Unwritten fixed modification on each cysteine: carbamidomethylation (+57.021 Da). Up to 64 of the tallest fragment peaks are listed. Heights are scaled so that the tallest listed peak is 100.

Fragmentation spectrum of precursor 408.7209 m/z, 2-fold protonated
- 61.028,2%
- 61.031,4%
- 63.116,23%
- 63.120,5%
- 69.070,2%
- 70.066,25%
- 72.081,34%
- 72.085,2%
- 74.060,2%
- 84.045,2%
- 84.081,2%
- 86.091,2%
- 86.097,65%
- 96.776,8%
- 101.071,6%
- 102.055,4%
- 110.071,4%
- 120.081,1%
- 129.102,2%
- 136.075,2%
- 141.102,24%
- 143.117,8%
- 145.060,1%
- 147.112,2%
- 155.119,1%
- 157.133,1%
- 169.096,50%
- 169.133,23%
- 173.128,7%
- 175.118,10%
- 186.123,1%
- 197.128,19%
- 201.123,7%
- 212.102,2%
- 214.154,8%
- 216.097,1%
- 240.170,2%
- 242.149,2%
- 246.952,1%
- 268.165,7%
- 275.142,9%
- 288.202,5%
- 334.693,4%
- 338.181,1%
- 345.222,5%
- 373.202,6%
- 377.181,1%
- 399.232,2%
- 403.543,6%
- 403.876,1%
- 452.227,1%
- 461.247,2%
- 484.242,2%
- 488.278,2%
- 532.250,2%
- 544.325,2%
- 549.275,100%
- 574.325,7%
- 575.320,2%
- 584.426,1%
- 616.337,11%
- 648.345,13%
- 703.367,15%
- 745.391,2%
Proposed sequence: APVPNYR (99%)
PTMs: none
Monoisotopic mass: 815.4290 Da
Precursor error: -2.1 ppm
Intensity explained: 58%
Bond coverage: 6 of 6
Observed mass: 815.427 Da
Explained peaks:
- immonium P, 70.07
- immonium V, 72.08
- immonium Y, 136.08
- a2, 141.10
- b2, 169.10
- internal PV-CO, 169.13
- y1, 175.12
- internal PV, 197.13
- internal PN, 212.10
- a3, 240.17
- b3, 268.17
- y4++, 275.14
- y2, 338.18
- y6++, 373.20
- y3, 452.23
- b5-H2O, 461.25
- y4-NH3, 532.25
- y4, 549.28
- y5, 648.35
- y6, 745.39

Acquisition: Sample details: organism: Synechococcus; treatment: cyanophage infection. Protein cleavage by trypsin. Run on Q Exactive, fragmented with HCD.